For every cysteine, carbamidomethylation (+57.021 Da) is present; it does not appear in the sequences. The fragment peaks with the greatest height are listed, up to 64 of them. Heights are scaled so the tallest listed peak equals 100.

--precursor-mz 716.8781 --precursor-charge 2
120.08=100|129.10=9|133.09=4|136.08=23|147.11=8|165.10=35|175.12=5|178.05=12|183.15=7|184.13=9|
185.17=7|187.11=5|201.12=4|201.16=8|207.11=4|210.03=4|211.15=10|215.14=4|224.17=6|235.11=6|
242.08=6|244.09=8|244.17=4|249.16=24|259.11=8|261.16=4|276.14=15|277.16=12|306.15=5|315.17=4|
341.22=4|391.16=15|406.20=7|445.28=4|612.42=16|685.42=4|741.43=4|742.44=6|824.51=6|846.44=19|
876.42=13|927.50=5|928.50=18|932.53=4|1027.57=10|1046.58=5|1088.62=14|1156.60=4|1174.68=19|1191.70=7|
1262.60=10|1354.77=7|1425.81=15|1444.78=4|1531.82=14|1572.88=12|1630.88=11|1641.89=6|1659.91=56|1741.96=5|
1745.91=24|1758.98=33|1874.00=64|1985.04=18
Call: YIEVGEGPAALQGK selected as M+1
P(correct): 75%
Runners-up: something else (confidence 25%)
Precursor neutral mass: 1431.742 Da (M+1 peak)
Explained peaks:
  129.10 y1-H2O
  136.08 imm(Y)
  147.11 y1
  187.11 y2-NH3
  249.16 a2
  277.16 b2
  315.17 y3-NH3
  406.20 b3
  445.28 y4
  741.43 y8
  742.44 y8 iso1
  927.50 y10
  928.50 y10 iso1

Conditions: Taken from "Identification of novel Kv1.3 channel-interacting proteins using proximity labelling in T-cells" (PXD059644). This one is from Homo sapiens. Recorded for this sample: strain: Jurkat clone E6-1; material: cells; medium: RPMI-1640 with 10% FBS. Protease for the digest: trypsin. Instrument used: Q Exactive. Where isotope peaks gave a fragment's charge, it was converted to its singly charged m/z.